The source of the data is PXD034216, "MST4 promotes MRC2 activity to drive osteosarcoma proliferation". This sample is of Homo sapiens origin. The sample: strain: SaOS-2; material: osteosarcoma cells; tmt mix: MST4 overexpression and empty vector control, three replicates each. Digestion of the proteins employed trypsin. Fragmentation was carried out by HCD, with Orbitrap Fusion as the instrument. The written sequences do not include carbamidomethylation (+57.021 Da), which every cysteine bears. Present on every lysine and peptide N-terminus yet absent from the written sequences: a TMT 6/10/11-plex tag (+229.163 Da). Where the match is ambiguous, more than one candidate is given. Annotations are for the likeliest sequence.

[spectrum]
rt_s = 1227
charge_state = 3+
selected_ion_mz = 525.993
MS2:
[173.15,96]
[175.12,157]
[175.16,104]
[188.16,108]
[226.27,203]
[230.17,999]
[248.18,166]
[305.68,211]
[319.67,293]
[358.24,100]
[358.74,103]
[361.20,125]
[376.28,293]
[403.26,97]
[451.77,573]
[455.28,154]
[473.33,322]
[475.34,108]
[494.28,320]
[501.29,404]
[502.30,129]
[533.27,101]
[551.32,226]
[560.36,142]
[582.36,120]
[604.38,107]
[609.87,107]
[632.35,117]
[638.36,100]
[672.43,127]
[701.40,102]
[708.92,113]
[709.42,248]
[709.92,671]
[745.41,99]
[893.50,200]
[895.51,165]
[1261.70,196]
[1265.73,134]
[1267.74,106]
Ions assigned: 376.28: y1 +K, 475.34: y2 +V, 604.38: y3 +E, 609.87: y6(2+) +KQE, 358.24: b2(2+) +QK, 551.32: b5(2+) +QEE, 230.17: tag ion
Best hit: QKQEEVK
Reliability: probable, 90%
Not ruled out: n/a
Modifications: only the fixed ones
Chemical formula: C61[13C]12H125N14[15N]3O20
Matched intensity: 24%
Bonds covered: 5 of 6
Species: Homo sapiens
Observed mass: 1574.957 Da
Order not fixed by the main ion series: Q3-E4